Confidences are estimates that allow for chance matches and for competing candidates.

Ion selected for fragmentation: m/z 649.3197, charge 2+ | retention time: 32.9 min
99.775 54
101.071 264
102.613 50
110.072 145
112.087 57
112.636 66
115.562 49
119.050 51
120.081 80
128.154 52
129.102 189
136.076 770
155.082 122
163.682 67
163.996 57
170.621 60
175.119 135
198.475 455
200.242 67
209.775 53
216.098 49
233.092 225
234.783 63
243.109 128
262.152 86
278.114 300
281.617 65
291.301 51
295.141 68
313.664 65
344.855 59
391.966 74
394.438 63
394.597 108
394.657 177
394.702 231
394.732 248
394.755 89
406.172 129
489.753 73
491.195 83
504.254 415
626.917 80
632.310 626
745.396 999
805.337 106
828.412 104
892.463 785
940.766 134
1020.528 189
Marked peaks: Imm-Q at 101.071 | Imm-R-NH3 at 112.087 | Imm-F at 120.081 | Imm-Y at 136.076 | y1 at 175.119 | int. QS at 216.098 | int. NQ at 243.109 | y2 at 262.152 | b2 at 278.114 | b3 at 406.172 | y4 at 504.254 | y5 at 632.310 | y6 at 745.396 | y7 at 892.463 | y8 at 1020.528
Top hit: YNQFLQNQSR
Match probability: 0.99
Modified residues: none
Chemical formula: C56H84N18O18
Calculated monoisotopic mass: 1296.6211 Da
Cleavages seen: 7 of 9
Taxon: Schistosoma mansoni
Precursor neutral mass: 1296.625 Da
Order not shown by the fragments: Y1-N2, N7-Q8

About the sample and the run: The sample originates from Schistosoma mansoni. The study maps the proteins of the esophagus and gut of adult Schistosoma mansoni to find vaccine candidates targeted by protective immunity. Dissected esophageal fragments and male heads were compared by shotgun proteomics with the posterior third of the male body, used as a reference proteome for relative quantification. The sample: material: esophageal fragment; time: adult, 45 days after mouse infection. The enzyme used for digestion was trypsin.